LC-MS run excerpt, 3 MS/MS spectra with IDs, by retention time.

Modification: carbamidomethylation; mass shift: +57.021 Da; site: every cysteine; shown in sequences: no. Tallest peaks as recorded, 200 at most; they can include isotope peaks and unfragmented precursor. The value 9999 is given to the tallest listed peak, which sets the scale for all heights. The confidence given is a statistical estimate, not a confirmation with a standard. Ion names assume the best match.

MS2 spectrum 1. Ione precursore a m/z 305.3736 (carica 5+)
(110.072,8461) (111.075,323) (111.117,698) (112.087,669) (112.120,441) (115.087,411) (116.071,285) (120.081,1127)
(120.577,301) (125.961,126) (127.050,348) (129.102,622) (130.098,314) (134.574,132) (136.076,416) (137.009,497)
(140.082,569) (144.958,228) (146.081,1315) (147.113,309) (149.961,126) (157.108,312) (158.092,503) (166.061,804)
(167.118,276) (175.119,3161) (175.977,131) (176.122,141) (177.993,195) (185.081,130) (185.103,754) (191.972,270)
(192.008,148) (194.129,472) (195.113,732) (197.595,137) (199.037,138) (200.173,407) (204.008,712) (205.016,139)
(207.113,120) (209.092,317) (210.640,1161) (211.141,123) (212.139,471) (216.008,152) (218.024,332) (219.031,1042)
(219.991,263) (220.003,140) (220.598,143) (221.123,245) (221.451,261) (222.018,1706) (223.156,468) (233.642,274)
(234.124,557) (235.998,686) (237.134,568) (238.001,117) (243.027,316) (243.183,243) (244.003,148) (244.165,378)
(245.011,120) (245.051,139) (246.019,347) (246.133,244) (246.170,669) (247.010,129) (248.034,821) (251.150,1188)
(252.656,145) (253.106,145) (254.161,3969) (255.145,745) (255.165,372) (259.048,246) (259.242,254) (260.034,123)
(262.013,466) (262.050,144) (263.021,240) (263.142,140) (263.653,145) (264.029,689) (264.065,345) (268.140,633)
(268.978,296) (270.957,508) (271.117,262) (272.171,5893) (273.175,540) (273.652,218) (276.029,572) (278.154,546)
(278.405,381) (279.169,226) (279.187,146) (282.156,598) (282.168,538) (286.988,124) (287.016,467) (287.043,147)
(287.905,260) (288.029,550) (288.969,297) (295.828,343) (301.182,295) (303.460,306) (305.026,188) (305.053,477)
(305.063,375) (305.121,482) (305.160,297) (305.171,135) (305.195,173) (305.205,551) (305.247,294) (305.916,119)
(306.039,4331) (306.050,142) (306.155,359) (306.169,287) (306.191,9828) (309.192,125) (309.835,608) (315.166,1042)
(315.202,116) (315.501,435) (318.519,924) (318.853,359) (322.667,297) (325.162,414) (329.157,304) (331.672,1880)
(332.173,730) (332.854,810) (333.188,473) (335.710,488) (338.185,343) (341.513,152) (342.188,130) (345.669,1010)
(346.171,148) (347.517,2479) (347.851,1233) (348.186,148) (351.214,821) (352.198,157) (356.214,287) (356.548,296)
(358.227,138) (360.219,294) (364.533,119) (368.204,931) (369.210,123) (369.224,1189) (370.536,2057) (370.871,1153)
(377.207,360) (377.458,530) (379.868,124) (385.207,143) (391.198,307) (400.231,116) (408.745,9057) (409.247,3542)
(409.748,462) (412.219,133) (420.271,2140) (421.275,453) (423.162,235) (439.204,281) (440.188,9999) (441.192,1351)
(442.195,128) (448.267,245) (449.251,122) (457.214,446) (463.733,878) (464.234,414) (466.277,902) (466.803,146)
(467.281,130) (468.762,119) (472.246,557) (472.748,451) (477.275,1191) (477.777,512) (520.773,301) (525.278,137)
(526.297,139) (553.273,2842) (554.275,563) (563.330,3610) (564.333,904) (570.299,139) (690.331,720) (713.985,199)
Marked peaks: 175.119 y1 +R; 272.171 y2 +P; 369.224 y3 +P; 466.277 y4 +P; 233.642 y4^2+; 563.330 y5 +P; 282.168 y5^2+; 360.219 y6^2+ +R; 408.745 y7^2+ +P; 477.275 y8^2+ +H; 318.519 y8^3+; 356.214 y9^3+ +I; 237.134 y10^5+ +D; 342.188 b3 +QRG; 457.214 b4 +D; 570.299 b5 +I; 157.108 y1-H2O; 158.092 y1-NH3; 254.161 y2-H2O; 255.145 y2-NH3; 351.214 y3-H2O; 352.198 y3-NH3; 448.267 y4-H2O; 449.251 y4-NH3; 273.652 y5-NH3^2+; 400.231 y7-NH3^2+; 468.762 y8-NH3^2+; 268.140 b2-NH3; 134.574 b2-NH3^2+; 325.162 b3-NH3; 439.204 b4-H2O; 440.188 b4-NH3; 220.598 b4-NH3^2+; 553.273 b5-NH3; 690.331 b6-NH3; 345.669 b6-NH3^2+; 472.246 b8-NH3^2+; 520.773 b9-NH3^2+; 167.118 int PP-CO; 195.113 int PP; 223.156 int IH-CO; 251.150 int IH; 329.157 int RGD; 110.072 H immonium; 112.087 R-NH3 immonium; 111.075 H immonium isotope; 176.122 y1 isotope; 255.165 y2-H2O isotope; 273.175 y2 isotope; 318.853 y8^3+ isotope; 346.171 b6-NH3^2+ isotope; 356.548 y9^3+ isotope; 409.247 y7^2+ isotope; 409.748 y7^2+ 2nd isotope; 441.192 b4-NH3 isotope; 442.195 b4-NH3 2nd isotope; 467.281 y4 isotope; 472.748 b8-NH3^2+ isotope; 477.777 y8^2+ isotope; 554.275 b5-NH3 isotope; 564.333 y5 isotope
Sequence: QRGDIHPRPPPPR (99%)
Mods: none
Chemical formula: C66H107N25O17
Species: Homo sapiens

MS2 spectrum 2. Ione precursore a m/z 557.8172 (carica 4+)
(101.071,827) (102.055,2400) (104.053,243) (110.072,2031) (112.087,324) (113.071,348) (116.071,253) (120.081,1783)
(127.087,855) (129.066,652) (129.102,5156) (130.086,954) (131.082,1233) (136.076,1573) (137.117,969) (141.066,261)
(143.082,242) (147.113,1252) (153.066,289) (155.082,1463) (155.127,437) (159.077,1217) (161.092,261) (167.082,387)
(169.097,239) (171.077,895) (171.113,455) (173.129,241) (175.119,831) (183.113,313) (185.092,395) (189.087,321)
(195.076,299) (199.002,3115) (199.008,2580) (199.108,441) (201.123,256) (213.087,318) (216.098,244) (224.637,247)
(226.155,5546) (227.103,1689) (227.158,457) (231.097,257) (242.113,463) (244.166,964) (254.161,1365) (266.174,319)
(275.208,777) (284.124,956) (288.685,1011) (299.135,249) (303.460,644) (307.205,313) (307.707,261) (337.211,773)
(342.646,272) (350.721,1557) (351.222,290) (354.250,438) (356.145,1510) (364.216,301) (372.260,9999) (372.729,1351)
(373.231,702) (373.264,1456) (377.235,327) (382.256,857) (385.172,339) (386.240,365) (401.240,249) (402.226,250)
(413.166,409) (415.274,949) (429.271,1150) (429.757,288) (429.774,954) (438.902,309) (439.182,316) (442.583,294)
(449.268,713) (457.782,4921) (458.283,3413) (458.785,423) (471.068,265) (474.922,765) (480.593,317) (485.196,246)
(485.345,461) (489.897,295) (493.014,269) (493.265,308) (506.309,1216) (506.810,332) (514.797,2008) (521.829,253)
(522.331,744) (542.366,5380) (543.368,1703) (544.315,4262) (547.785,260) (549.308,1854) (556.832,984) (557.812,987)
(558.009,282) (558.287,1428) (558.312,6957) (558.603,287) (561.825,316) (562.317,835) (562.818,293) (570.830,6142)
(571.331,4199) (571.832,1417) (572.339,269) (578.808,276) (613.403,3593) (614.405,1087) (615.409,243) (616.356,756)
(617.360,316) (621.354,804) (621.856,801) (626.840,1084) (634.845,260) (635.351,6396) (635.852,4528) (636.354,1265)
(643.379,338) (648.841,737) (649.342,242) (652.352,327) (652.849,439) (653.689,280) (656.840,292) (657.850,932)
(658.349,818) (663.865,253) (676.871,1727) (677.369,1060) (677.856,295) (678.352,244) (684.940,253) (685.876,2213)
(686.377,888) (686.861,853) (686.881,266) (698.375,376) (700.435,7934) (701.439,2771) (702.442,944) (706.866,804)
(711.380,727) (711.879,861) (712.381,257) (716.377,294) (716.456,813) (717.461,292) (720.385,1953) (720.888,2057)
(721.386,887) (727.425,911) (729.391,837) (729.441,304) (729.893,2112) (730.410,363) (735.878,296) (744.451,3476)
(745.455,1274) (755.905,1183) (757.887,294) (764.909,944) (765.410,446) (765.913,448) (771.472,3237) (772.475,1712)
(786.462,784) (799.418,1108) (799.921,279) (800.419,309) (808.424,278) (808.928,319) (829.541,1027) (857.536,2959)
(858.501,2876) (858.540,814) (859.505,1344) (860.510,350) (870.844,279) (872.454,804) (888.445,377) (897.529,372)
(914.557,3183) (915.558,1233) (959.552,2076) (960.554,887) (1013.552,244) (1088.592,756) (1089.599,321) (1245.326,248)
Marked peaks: 147.113 y1 +K; 275.208 y2 +K; 372.260 y3 +P; 485.345 y4 +L; 542.366 y5 +G; 613.403 y6 +A; 307.205 y6^2+; 700.435 y7 +S; 350.721 y7^2+; 771.472 y8 +A; 386.240 y8^2+; 858.501 y9 +S; 429.757 y9^2+; 959.552 y10 +T; 1088.592 y11 +E; 657.850 y13^2+ +PE; 438.902 y13^3+; 226.155 b2 +KP; 382.256 b3 +R; 288.685 b5^2+ +PP; 337.211 b6^2+ +P; 744.451 b7 +A; 372.729 b7^2+; 857.536 b8 +L; 429.271 b8^2+; 914.557 b9 +G; 457.782 b9^2+; 506.309 b10^2+ +P; 570.830 b11^2+ +E; 635.351 b12^2+ +E; 685.876 b13^2+ +T; 729.391 b14^2+ +S; 764.909 b15^2+ +A; 808.424 b16^2+ +S; 872.454 b18^2+ +AG; 129.102 y1-H2O; 130.086 y1-NH3; 354.250 y3-H2O; 377.235 y8-H2O^2+; 648.841 y13-H2O^2+; 727.425 b7-NH3; 364.216 b7-NH3^2+; 897.529 b9-NH3; 449.268 b9-NH3^2+; 561.825 b11-H2O^2+; 562.317 b11-NH3^2+; 626.840 b12-NH3^2+; 676.871 b13-H2O^2+; 720.385 b14-H2O^2+; 755.905 b15-H2O^2+; 799.418 b16-H2O^2+; 716.456 a7; 829.541 a8; 557.812 parent^4+; 101.071 int AG-CO; 127.087 int GP-CO; 129.066 int AG; 131.082 int SA-CO; 141.066 int SA-H2O; 155.082 int GP; 159.077 int SA; 161.092 int TS-CO; 169.097 int PA; 171.077 int TS-H2O; 171.113 int LG; 189.087 int TS; 199.108 int PE-CO; 213.087 int ET-H2O; 216.098 int SAG; 227.103 int PE; 231.097 int ET; 254.161 int PR; 284.124 int GPE; 356.145 int PEE; 413.166 int GPEE; 616.356 int PRPPPA; 102.055 E immonium; 112.087 R-NH3 immonium; 227.158 b2 isotope; 351.222 y7^2+ isotope; 373.231 b7^2+ isotope; 373.264 y3 isotope; 429.774 b8^2+ isotope; 458.283 b9^2+ isotope; 458.785 b9^2+ 2nd isotope; 506.810 b10^2+ isotope; 543.368 y5 isotope; 562.818 b11-NH3^2+ isotope; 571.331 b11^2+ isotope; 571.832 b11^2+ 2nd isotope; 572.339 b11^2+ 3rd isotope; 614.405 y6 isotope; 615.409 y6 2nd isotope; 617.360 int PRPPPA isotope; 635.852 b12^2+ isotope; 636.354 b12^2+ 2nd isotope; 649.342 y13-H2O^2+ isotope; 658.349 y13^2+ isotope; 677.369 b13-H2O^2+ isotope; 686.377 b13^2+ isotope; 686.881 b13^2+ 2nd isotope; 701.439 y7 isotope; 702.442 y7 2nd isotope; 717.461 a7 isotope; 720.888 b14-H2O^2+ isotope; 721.386 b14-H2O^2+ 2nd isotope; 745.455 b7 isotope; 765.410 b15^2+ isotope; 765.913 b15^2+ 2nd isotope; 772.475 y8 isotope; 799.921 b16-H2O^2+ isotope; 800.419 b16-H2O^2+ 2nd isotope; 808.928 b16^2+ isotope; 858.540 b8 isotope; 859.505 y9 isotope; 860.510 y9 2nd isotope; 915.558 b9 isotope; 960.554 y10 isotope; 1089.599 y11 isotope
Sequence: KPRPPPALGPEETSASAGLPKK (99%)
Mods: none
Chemical formula: C99H166N28O30
Species: Homo sapiens

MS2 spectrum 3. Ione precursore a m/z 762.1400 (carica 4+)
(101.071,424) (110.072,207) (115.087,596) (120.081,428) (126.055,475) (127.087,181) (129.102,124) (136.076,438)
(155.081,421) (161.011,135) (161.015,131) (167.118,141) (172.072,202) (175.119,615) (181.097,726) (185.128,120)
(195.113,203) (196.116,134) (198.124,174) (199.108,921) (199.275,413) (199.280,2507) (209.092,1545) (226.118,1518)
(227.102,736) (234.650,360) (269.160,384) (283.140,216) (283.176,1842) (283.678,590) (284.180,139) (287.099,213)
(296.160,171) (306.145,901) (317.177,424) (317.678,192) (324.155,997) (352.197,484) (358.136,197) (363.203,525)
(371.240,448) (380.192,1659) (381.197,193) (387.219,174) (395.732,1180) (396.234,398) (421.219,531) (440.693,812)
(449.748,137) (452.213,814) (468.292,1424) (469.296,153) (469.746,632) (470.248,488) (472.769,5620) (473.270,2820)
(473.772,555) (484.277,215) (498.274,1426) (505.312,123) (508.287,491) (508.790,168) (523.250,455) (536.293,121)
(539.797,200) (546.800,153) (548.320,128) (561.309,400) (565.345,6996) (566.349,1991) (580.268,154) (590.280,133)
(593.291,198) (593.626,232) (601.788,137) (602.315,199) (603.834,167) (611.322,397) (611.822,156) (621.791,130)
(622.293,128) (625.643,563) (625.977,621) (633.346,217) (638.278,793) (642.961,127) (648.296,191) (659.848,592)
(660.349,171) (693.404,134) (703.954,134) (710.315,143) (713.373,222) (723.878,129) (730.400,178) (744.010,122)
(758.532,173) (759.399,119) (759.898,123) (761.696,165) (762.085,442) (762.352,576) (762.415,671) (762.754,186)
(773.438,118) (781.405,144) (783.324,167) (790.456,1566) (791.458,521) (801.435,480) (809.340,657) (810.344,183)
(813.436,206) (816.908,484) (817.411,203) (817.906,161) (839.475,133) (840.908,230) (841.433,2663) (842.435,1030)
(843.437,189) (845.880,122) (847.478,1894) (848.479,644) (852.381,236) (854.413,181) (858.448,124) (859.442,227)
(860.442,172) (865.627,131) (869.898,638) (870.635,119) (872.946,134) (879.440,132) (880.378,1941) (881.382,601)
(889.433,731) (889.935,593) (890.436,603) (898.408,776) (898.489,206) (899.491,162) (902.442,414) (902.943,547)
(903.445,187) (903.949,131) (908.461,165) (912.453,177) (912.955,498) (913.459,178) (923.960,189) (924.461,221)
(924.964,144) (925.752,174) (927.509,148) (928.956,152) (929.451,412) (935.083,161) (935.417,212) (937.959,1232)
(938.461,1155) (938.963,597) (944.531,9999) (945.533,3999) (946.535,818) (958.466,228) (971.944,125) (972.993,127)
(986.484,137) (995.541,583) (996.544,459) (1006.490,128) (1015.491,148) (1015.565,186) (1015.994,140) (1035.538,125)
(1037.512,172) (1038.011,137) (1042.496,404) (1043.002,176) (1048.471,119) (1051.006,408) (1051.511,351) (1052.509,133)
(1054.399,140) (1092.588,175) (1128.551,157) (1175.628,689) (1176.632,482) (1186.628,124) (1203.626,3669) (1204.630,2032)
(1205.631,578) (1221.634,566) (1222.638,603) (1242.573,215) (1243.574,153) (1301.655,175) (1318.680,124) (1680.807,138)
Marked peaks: 175.119 y1 +R; 371.240 y3 +PV; 468.292 y4 +P; 234.650 y4^2+; 565.345 y5 +P; 283.176 y5^2+; 693.404 y6 +Q; 790.456 y7 +P; 395.732 y7^2+; 847.478 y8 +G; 944.531 y9 +P; 472.769 y9^2+; 1015.565 y10 +A; 508.287 y10^2+; 1186.628 y12 +GN; 1301.655 y13 +D; 912.453 y18^2+; 227.102 b2 +EP; 324.155 b3 +P; 859.442 b8; 1221.634 b12; 611.322 b12^2+; 1318.680 b13 +P; 659.848 b13^2+; 958.466 b19^2+; 1015.491 b20^2+ +N; 1051.006 b21^2+ +A; 548.320 y5-NH3; 387.219 y7-NH3^2+; 927.509 y9-NH3; 209.092 b2-H2O; 306.145 b3-H2O; 713.373 b7-H2O; 841.433 b8-H2O; 421.219 b8-H2O^2+; 469.746 b9-H2O^2+; 1035.538 b10-H2O; 1203.626 b12-H2O; 602.315 b12-H2O^2+; 1006.490 b20-H2O^2+; 1042.496 b21-NH3^2+; 199.108 a2; 296.160 a3; 127.087 int PG-CO; 155.081 int PG; 167.118 int PP-CO; 172.072 int GN; 195.113 int PP; 198.124 int QP-CO; 226.118 int QP; 283.140 int NAP; 287.099 int DGN; 358.136 int ADGN; 363.203 int PPPA; 380.192 int PGPQ; 452.213 int PPEQ; 523.250 int PPEQA; 536.293 int PPGRQ; 633.346 int PPPGRQ; 638.278 int PPEQAD; 101.071 Q immonium; 283.678 y5^2+ isotope; 284.180 y5^2+ 2nd isotope; 381.197 int PGPQ isotope; 396.234 y7^2+ isotope; 469.296 y4 isotope; 470.248 b9-H2O^2+ isotope; 473.270 y9^2+ isotope; 473.772 y9^2+ 2nd isotope; 508.790 y10^2+ isotope; 566.349 y5 isotope; 611.822 b12^2+ isotope; 660.349 b13^2+ isotope; 791.458 y7 isotope; 842.435 b8-H2O isotope; 843.437 b8-H2O 2nd isotope; 848.479 y8 isotope; 860.442 b8 isotope; 912.955 y18^2+ isotope; 913.459 y18^2+ 2nd isotope; 945.533 y9 isotope; 946.535 y9 2nd isotope; 1015.994 b20^2+ isotope; 1043.002 b21-NH3^2+ isotope; 1051.511 b21^2+ isotope; 1204.630 b12-H2O isotope; 1205.631 b12-H2O 2nd isotope; 1222.638 b12 isotope
Sequence: EPPPPGRQPPPAPPEQADGNAPGPQPPPVR selected as M+1 (90%)
Mods: none
Chemical formula: C135H206N40O41
Species: Homo sapiens

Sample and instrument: The sample comes from Homo sapiens. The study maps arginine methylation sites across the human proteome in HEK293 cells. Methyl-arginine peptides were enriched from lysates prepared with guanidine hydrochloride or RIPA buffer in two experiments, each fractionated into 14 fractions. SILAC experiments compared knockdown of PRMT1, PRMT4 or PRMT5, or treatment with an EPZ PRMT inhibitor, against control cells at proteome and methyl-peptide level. Conditions of this sample: strain: HEK293; material: cells; method: SILAC labelling; fraction: 02. The protease here was trypsin. The method of fragmentation was HCD.